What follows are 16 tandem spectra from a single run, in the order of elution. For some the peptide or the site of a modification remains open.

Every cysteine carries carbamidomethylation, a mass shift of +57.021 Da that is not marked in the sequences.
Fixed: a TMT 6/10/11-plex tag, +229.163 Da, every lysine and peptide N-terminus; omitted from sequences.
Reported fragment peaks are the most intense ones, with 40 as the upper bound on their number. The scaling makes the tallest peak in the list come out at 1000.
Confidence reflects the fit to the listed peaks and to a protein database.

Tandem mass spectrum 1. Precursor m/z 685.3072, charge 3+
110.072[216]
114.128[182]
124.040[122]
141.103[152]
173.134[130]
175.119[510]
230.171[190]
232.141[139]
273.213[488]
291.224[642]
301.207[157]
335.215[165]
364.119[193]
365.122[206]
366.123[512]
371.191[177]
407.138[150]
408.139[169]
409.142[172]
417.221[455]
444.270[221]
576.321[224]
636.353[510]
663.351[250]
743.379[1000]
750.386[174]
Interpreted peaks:
175.119: y1 +R
232.141: y2 +G
417.221: y4 +GQ
301.207: b1 +A
576.321: b4 +TSS
663.351: b5 +S
750.386: b6 +S
273.213: a1
230.171: tag ion
Likeliest peptide: ATSSSSSSSGVGM[+15.9949]S[+79.9663]VGQGR
Assignment confidence: speculative, 35%
Other candidates: ATSSSSSS[+79.9663]SGVGM[+15.9949]SVGQGR (speculative, 20%); ATSSSSSSS[+79.9663]GVGM[+15.9949]SVGQGR (speculative, 20%); ATSSSSS[+79.9663]SSGVGM[+15.9949]SVGQGR (speculative, 15%)
The doubt is over which residue is modified.
Protein's organism: Mus musculus
Observed mass: 2052.900 Da

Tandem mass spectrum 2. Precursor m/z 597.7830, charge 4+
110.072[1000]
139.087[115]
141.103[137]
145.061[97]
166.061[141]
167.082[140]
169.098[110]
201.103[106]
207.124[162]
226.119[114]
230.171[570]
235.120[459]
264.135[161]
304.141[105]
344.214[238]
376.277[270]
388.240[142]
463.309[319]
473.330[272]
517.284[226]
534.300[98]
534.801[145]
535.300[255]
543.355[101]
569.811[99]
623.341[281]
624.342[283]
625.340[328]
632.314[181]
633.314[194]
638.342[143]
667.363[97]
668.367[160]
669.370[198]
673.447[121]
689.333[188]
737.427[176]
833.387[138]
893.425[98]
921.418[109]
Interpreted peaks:
376.277: y1 +K
463.309: y2 +S
623.341: y3 +C
534.300: y7^2
388.240: b2 +GT
517.284: b3 +E
632.314: b4 +D
689.333: b5 +G
833.387: b7 +SG
110.072: immonium H
230.171: tag ion
Likeliest peptide: GTEDGSGSPHS[+79.9663]PPHLCSK
Assignment confidence: fair, 65%
Other candidates: GTEDGSGS[+79.9663]PHSPPHLCSK (speculative, 30%)
The doubt is over which residue is modified.
Protein's organism: Mus musculus
Observed mass: 2387.103 Da

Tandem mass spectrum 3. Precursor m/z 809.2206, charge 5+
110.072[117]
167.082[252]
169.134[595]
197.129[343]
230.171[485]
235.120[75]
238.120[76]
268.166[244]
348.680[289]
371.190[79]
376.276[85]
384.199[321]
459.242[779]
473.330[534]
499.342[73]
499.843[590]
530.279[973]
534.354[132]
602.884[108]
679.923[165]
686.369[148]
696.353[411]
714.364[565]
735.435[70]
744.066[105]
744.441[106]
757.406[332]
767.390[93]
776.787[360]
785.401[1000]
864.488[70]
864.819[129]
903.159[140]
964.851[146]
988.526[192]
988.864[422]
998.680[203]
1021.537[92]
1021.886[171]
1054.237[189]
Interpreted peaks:
376.276: y1 +K
473.330: y2 +P
998.680: y5 +PAK
499.843: y5^2
459.242: b3 +GGD
530.279: b4 +A
714.364: b6 +PS
785.401: b7 +A
534.354: y6-H3PO4^2
602.884: y7-H3PO4^2
679.923: y9-H3PO4^2
744.441: y10-H3PO4^2
696.353: b6-H2O
767.390: b7-H2O
686.369: a6
757.406: a7
169.134: internal-PV-CO
197.129: internal-PV
235.120: internal-PH
268.166: internal-APV
110.072: immonium H
230.171: tag ion
Likeliest peptide: GGDAPSAPVAADDSSKNGCQLEGPHS[+79.9663]PAKPK
Assignment confidence: good, 90%
Other candidates: none in contention
Protein's organism: Mus musculus
Observed mass: 4041.067 Da
Order not fixed by the main ion series: G1-D3, P5-S6, P8-S26, P27-K29

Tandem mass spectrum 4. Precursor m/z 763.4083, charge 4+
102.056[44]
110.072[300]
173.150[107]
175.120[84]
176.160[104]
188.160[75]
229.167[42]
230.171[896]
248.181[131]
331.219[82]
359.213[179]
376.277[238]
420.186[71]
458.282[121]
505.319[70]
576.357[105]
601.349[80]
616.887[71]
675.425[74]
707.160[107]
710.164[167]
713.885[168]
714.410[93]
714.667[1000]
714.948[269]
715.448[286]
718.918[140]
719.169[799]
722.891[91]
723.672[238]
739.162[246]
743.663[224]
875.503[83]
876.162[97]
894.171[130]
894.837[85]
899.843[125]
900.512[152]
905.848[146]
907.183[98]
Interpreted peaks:
376.277: y1 +K
505.319: y2 +E
576.357: y3 +A
675.425: y4 +V
875.503: y6 +AE
616.887: y7^2 +K
714.948: y9^2 +PV
359.213: b1 +E
458.282: b2 +V
331.219: a1
102.056: immonium E
230.171: tag ion
715.448: y9^2 isotope
Likeliest peptide: EVS[+79.9663]SKEEQS[+79.9663]PVKAEVAEK
Assignment confidence: tentative, 50%
Other candidates: EVSS[+79.9663]KEEQS[+79.9663]PVKAEVAEK (tentative, 40%); EVS[+79.9663]S[+79.9663]KEEQSPVKAEVAEK (speculative, 10%)
The doubt is over which residue is modified.
Protein's organism: Mus musculus
Observed mass: 3049.604 Da

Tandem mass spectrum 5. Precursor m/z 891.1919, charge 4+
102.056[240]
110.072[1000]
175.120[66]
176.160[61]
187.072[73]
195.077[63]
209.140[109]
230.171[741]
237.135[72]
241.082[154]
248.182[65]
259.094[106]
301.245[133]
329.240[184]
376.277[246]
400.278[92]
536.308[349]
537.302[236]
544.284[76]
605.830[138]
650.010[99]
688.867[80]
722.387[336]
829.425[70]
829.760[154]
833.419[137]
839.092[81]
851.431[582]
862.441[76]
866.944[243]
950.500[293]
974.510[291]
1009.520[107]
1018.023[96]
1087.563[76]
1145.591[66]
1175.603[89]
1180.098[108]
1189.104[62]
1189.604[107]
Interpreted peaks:
376.277: y1 +K
536.308: y2 +C
722.387: y3 +W
851.431: y4 +E
950.500: y5 +V
1087.563: y6 +H
544.284: y6^2
329.240: b1 +V
400.278: b2 +A
537.302: b10^2
605.830: b11^2 +H
833.419: y4-H2O
688.867: b13-H3PO4^2
974.510: b18-H3PO4^2
1018.023: b19-H3PO4^2
1145.591: b22-H3PO4^2
1189.104: b23-H3PO4^2
301.245: a1
209.140: internal-HV-CO
237.135: internal-HV
102.056: immonium E
110.072: immonium H
230.171: tag ion
1189.604: b23-H3PO4^2 isotope
Likeliest peptide: VAGGASASSRHPS[+79.9663]IETLDSPTGSHVEWCK
Assignment confidence: good, 85%
Other candidates: VAGGASASSRHPSIET[+79.9663]LDSPTGSHVEWCK (speculative, 5%)
The doubt is over which residue is modified.
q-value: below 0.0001
Protein's organism: Mus musculus
Observed mass: 3560.738 Da
Order not fixed by the main ion series: G3-R10, P12-S23

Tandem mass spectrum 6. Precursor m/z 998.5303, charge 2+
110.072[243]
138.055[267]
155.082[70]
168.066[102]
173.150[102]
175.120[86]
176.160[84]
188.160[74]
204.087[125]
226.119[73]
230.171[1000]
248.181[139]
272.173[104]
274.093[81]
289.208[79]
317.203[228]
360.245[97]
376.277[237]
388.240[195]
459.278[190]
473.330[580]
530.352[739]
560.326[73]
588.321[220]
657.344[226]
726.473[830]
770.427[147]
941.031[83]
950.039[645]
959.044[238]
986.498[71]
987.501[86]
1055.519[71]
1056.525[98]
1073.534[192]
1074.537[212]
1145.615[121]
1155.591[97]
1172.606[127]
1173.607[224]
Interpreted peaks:
376.277: y1 +K
473.330: y2 +P
530.352: y3 +G
726.473: y5 +PV
317.203: b1 +S
388.240: b2 +A
459.278: b3 +A
588.321: b4 +E
657.344: b5-H3PO4
770.427: b6-H3PO4
986.498: b8-H3PO4
1073.534: b9-H3PO4
1172.606: b10-H3PO4
289.208: a1
360.245: a2
560.326: a4
155.082: internal-GP
230.171: tag ion
987.501: b8-H3PO4 isotope
1074.537: b9-H3PO4 isotope
Likeliest peptide: SAAES[+79.9663]ISESVPVGPK
Assignment confidence: fair, 75%
Other candidates: SAAESIS[+79.9663]ESVPVGPK (speculative, 10%); SAAESISES[+79.9663]VPVGPK (speculative, 10%)
The doubt is over which residue is modified.
Protein's organism: Mus musculus
Observed mass: 1995.046 Da

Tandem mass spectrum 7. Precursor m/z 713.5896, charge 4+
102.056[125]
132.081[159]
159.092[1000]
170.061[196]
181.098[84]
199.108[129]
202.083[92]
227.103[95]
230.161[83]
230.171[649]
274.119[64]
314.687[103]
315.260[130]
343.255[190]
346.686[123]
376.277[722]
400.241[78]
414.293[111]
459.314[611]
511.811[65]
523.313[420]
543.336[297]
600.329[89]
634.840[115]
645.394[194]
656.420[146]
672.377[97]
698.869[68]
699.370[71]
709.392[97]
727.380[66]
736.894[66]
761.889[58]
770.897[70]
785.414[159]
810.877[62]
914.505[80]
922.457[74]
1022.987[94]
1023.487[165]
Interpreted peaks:
376.277: y1 +K
523.313: y2 +M[+15.9949]
709.392: y3 +W
343.255: b1 +I
414.293: b2 +A
543.336: b3 +E
656.420: b4 +L
914.505: b6 +EE
600.329: b8^2 +ER
459.314: y2-CH4SO
645.394: y3-CH4SO
346.686: y3-NH3^2
634.840: b9-H3PO4^2
698.869: b10-H3PO4^2
727.380: b11-H3PO4^2
770.897: b12-H3PO4^2
810.877: b12-H2O^2
1022.987: b17-H3PO4^2
315.260: a1
202.083: internal-SN
102.056: immonium E
159.092: immonium W
230.171: tag ion
699.370: b10-H3PO4^2 isotope
1023.487: b17-H3PO4^2 isotope
Likeliest peptide: IAELEEERS[+79.9663]QGSTSNSDWM[+15.9949]K
Assignment confidence: firm, 99%
Other candidates: none in contention
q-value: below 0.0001
Protein's organism: Mus musculus
Observed mass: 2850.329 Da
Order not fixed by the main ion series: E7-R8, S9-D17

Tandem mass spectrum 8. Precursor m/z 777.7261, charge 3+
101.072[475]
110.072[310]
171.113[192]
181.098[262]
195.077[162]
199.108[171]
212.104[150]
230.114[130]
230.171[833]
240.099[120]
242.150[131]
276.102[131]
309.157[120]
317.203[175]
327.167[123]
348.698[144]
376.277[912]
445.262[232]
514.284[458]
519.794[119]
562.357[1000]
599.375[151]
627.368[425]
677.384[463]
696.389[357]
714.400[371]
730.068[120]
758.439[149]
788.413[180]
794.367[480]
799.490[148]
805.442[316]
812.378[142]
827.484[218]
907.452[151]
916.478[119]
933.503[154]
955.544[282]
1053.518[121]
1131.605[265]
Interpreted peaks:
376.277: y1 +K
562.357: y2 +W
677.384: y3 +D
805.442: y4 +Q
933.503: y5 +Q
1131.605: y7 +PT
317.203: b1 +S
445.262: b2 +Q
812.378: b5 +S[+79.9663]LS
1053.518: b7 +LQ
788.413: y4-NH3
916.478: y5-NH3
514.284: b3-H3PO4
627.368: b4-H3PO4
714.400: b5-H3PO4
794.367: b5-H2O
827.484: b6-H3PO4
907.452: b6-H2O
955.544: b7-H3PO4
171.113: internal-PT-CO
181.098: internal-PT-H2O
199.108: internal-PT
212.104: internal-TQ-H2O
230.114: internal-TQ
242.150: internal-LQ
276.102: internal-QM[+15.9949]
309.157: internal-PTQ-H2O
327.167: internal-PTQ
101.072: immonium Q
230.171: tag ion
Likeliest peptide: SQS[+79.9663]LSLQM[+15.9949]PTQQDWK
Assignment confidence: firm, 99%
Other candidates: none in contention
Protein's organism: Mus musculus
Observed mass: 2330.156 Da
Order not fixed by the main ion series: S3-S5, L6-Q7, P9-T10

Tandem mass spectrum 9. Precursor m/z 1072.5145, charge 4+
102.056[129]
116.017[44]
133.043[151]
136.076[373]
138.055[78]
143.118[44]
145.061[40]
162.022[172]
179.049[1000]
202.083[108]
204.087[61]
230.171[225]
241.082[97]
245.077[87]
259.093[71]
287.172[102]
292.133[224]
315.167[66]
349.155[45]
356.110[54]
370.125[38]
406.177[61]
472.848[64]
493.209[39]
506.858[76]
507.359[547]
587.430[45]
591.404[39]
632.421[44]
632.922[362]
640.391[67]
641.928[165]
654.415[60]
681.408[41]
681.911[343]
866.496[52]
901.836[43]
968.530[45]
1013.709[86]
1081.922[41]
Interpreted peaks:
179.049: y1 +C
292.133: y2 +L
349.155: y3 +G
406.177: y4 +G
493.209: y5 +S
587.430: b1 +K
472.848: b2^2 +K
640.391: b5^2 +S[+79.9663]PA
1013.709: b3-H3PO4
507.359: b3-H3PO4^2
591.404: b5-H3PO4^2
681.911: b6-H3PO4^2
145.061: internal-SG
202.083: internal-SGG
241.082: internal-EE-H2O
245.077: internal-ED
259.093: internal-EE
315.167: internal-SGGL
654.415: internal-PQAK
866.496: internal-PQAKPD
102.056: immonium E
133.043: immonium C(cam)
136.076: immonium Y
230.171: tag ion
Likeliest peptide: KKS[+79.9663]PAT[+79.9663]PQAKPDGAAGM[+15.9949]AAEEEEDEYSGGLC
Assignment confidence: tentative, 60%
Other candidates: KKS[+79.9663]PATPQAKPDGAAGM[+15.9949]AAEEEEDEY[+79.9663]SGGLC (speculative, 15%); KKS[+79.9663]PATPQAKPDGAAGM[+15.9949]AAEEEEDEYS[+79.9663]GGLC (speculative, 15%)
The doubt is over which residue is modified.
Protein's organism: Mus musculus
Observed mass: 4286.029 Da

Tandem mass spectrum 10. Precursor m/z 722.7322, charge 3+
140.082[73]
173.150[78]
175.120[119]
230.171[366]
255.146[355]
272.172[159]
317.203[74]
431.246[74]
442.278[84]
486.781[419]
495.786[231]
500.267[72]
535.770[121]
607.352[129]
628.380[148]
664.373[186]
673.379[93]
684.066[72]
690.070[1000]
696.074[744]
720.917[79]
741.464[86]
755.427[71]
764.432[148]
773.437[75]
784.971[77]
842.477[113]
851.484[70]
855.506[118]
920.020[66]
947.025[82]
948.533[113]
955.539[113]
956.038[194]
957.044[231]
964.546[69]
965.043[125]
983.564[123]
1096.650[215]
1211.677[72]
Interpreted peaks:
175.120: y1 +R
272.172: y2 +P
442.278: y4 +GL
628.380: y6 +SV
741.464: y7 +L
855.506: y8 +N
983.564: y9 +Q
1096.650: y10 +I
1211.677: y11 +D
784.971: y12^2 +K
317.203: b1 +S
431.246: b2 +N
535.770: b5^2 +S[+79.9663]KD
255.146: y2-NH3
500.267: b3-H3PO4
486.781: b5-H3PO4^2
607.352: b7-H3PO4^2
664.373: b8-H3PO4^2
720.917: b9-H3PO4^2
764.432: b10-H3PO4^2
842.477: b12-H3PO4^2
690.070: prec-H3PO4^3
230.171: tag ion
Likeliest peptide: SNS[+79.9663]KDIQNLSVGLPR
Assignment confidence: firm, 98%
Other candidates: none in contention
Protein's organism: Mus musculus
Observed mass: 2165.175 Da
Order not fixed by the main ion series: S10-V11, G12-L13

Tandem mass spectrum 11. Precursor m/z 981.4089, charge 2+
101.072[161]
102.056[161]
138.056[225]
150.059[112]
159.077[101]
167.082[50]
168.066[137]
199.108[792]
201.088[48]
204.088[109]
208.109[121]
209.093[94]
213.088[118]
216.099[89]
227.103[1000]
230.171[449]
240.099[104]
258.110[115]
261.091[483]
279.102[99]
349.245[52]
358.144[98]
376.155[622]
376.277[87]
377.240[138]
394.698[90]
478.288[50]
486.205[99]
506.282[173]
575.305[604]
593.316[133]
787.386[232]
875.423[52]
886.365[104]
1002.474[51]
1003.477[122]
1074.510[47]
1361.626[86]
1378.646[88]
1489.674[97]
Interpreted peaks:
150.059: y1 +M
279.102: y2 +E
376.155: y3 +P
377.240: b1 +F
506.282: b2 +E
261.091: y2-H2O
358.144: y3-H2O
486.205: y4-H2O
575.305: b3-H3PO4
787.386: b5-H3PO4
1002.474: b7-H3PO4
349.245: a1
478.288: a2
101.072: immonium Q
102.056: immonium E
230.171: tag ion
Likeliest peptide: FES[+79.9663]PDSQASAEQPEM
Assignment confidence: tentative, 50%
Other candidates: FESPDSQAS[+79.9663]AEQPEM (speculative, 30%); FESPDS[+79.9663]QASAEQPEM (speculative, 20%)
The doubt is over which residue is modified.
Protein's organism: Mus musculus
Observed mass: 1960.803 Da

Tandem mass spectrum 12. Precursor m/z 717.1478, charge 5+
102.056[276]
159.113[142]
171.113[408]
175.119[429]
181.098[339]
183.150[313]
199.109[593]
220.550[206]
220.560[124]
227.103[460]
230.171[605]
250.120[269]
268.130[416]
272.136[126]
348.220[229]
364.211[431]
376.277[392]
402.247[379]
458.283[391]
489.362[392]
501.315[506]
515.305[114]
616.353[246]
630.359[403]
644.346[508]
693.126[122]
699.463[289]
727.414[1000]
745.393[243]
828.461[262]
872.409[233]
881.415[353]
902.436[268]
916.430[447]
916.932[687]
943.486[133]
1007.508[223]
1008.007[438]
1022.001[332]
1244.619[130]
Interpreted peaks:
175.119: y1 +R
402.247: y3 +LN
501.315: y4 +V
630.359: y5 +E
727.414: y6 +P
364.211: y6^2
828.461: y7 +T
943.486: y8 +D
1244.619: y11 +SVD
458.283: b2 +LD
515.305: b3 +G
644.346: b4 +E
745.393: b5 +T
272.136: y2-NH3
916.430: b16-H3PO4^2
616.353: a4
102.056: immonium E
230.171: tag ion
916.932: b16-H3PO4^2 isotope
Likeliest peptide: LDGETAS[+79.9663]DSESRAETAPLPTSVDDTPEVLNR
Assignment confidence: tentative, 45%
Other candidates: LDGETASDS[+79.9663]ESRAETAPLPTSVDDTPEVLNR (speculative, 20%); LDGETASDSES[+79.9663]RAETAPLPTSVDDTPEVLNR (speculative, 10%); LDGETASDSESRAET[+79.9663]APLPTSVDDTPEVLNR (speculative, 5%)
The doubt is over which residue is modified.
Observed mass: 3580.703 Da

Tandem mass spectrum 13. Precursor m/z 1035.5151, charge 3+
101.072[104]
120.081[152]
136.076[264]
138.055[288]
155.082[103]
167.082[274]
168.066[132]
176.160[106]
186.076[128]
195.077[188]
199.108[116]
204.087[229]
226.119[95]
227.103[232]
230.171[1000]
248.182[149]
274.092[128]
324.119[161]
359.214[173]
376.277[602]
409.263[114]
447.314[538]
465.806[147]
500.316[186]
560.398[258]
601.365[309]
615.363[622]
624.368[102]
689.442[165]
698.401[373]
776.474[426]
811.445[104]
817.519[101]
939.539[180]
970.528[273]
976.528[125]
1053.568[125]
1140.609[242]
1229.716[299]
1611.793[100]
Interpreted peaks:
376.277: y1 +K
447.314: y2 +A
560.398: y3 +I
689.442: y4 +E
776.474: y5 +S
939.539: y6 +Y
1140.609: y8 +SN
359.214: b1 +E
817.519: b3 +TK
409.263: b3^2
465.806: b4^2 +L
500.316: b5-H3PO4^2
1229.716: b7-H3PO4
615.363: b7-H3PO4^2
199.108: internal-EP-CO
227.103: internal-EP
120.081: immonium F
136.076: immonium Y
230.171: tag ion
Likeliest peptide: ETKLS[+79.9663]TEPS[+79.9663]PEFSNYSEIAK
Assignment confidence: good, 90%
Other candidates: ETKLST[+79.9663]EPS[+79.9663]PEFSNYSEIAK (speculative, 10%)
The doubt is over which residue is modified.
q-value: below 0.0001
Protein's organism: Mus musculus
Observed mass: 3103.523 Da
Order not fixed by the main ion series: T2-K3, S5-F12, S13-N14

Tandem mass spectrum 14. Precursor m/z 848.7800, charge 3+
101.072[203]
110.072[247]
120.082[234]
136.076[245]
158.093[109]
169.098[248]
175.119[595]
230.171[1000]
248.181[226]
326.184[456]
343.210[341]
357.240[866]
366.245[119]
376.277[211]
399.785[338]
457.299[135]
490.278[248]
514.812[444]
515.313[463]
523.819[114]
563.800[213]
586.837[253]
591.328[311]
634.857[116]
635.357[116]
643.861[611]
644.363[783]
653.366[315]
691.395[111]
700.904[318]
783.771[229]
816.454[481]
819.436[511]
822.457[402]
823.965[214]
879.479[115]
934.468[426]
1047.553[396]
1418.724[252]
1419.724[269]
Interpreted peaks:
175.119: y1 +R
343.210: y3 +PA
490.278: y4 +F
591.328: y5 +T
819.436: y7 +EV
934.468: y8 +D
1047.553: y9 +L
1418.724: y13
563.800: b6^2
158.093: y1-NH3
326.184: y3-NH3
357.240: b3-H3PO4^2
457.299: b5-H3PO4^2
514.812: b6-H3PO4^2
586.837: b8-H3PO4^2
643.861: b9-H3PO4^2
169.098: internal-PA
120.082: immonium F
230.171: tag ion
515.313: b6-H3PO4^2 isotope
644.363: b9-H3PO4^2 isotope
1419.724: y13 isotope
Likeliest peptide: KGS[+79.9663]ISDGSNILDEVTFPAR
Assignment confidence: fair, 70%
Other candidates: KGSIS[+79.9663]DGSNILDEVTFPAR (speculative, 30%)
The doubt is over which residue is modified.
Protein's organism: Mus musculus
Observed mass: 2543.318 Da

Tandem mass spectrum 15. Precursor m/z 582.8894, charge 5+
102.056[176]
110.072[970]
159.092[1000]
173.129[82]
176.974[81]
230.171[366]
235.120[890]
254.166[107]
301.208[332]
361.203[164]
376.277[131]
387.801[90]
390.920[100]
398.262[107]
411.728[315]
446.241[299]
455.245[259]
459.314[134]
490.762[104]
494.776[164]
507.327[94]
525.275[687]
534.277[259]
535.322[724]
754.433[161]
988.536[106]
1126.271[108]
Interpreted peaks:
376.277: y1 +K
301.208: b1 +A
398.262: b2 +P
535.322: b3 +H
361.203: b4^2 +W
411.728: b5^2 +T
455.245: b6^2 +S
490.762: b7^2 +A
534.277: b8^2 +S
459.314: y2-CH4SO
446.241: b6-H2O^2
525.275: b8-H2O^2
507.327: a3
235.120: internal-PH
102.056: immonium E
110.072: immonium H
159.092: immonium W
230.171: tag ion
Likeliest peptide: APHWTSASLTEAAAHPHS[+79.9663]PEM[+15.9949]K
Assignment confidence: fair, 75%
Other candidates: APHWTSAS[+79.9663]LTEAAAHPHSPEM[+15.9949]K (speculative, 10%)
The doubt is over which residue is modified.
Protein's organism: Mus musculus
Observed mass: 2909.411 Da

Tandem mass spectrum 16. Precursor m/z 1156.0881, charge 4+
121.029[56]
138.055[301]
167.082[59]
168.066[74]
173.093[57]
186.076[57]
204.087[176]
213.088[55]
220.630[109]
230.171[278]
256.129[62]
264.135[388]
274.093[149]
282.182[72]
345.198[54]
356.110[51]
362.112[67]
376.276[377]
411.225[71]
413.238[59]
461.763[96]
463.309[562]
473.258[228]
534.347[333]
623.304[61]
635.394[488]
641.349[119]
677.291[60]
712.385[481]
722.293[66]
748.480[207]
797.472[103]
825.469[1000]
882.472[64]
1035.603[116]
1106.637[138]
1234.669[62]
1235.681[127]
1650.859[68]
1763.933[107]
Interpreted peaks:
376.276: y1 +K
463.309: y2 +S
534.347: y3 +A
635.394: y4 +T
748.480: y5 +L
1234.669: y9
345.198: b1 +D
473.258: b2 +Q
641.349: b4 +PA
712.385: b5 +A
825.469: b6 +L
1035.603: b8 +PL
1106.637: b9 +A
1235.681: b10 +E
1650.859: b14
1763.933: b15 +L
797.472: a6
173.093: internal-TA
256.129: internal-SPA
282.182: internal-ALP
362.112: internal-PPS[+79.9663]
411.225: internal-PLAE
230.171: tag ion
Likeliest peptide: DQPAALPLAEETANLPPS[+79.9663]PPPSPASEQTATVEEDLLTASK
Assignment confidence: speculative, 35%
Other candidates: DQPAALPLAEETANLPPSPPPS[+79.9663]PASEQTATVEEDLLTASK (speculative, 35%); DQPAALPLAEETANLPPSPPPSPAS[+79.9663]EQTATVEEDLLTASK (speculative, 10%); DQPAALPLAEETANLPPSPPPSPASEQT[+79.9663]ATVEEDLLTASK (speculative, 5%)
The doubt is over which residue is modified.
Protein's organism: Mus musculus
Observed mass: 4620.323 Da

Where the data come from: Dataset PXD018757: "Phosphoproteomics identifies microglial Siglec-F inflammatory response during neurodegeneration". In terms of species, the sample is from Mus musculus. Urea lysis, trypsin digestion, TMT 6/10-plex labelling, pTyr IP plus IMAC, pSer/pThr motif IP, high-pH fractionation, Fe-NTA; nanoLC-MS/MS on Q Exactive Plus/HF-X Orbitrap, HCD. Sample conditions: method: TMT labelled, phosphopeptide enrichment, LC-MS/MS. The protease here was trypsin. The peptide ions were fragmented by HCD.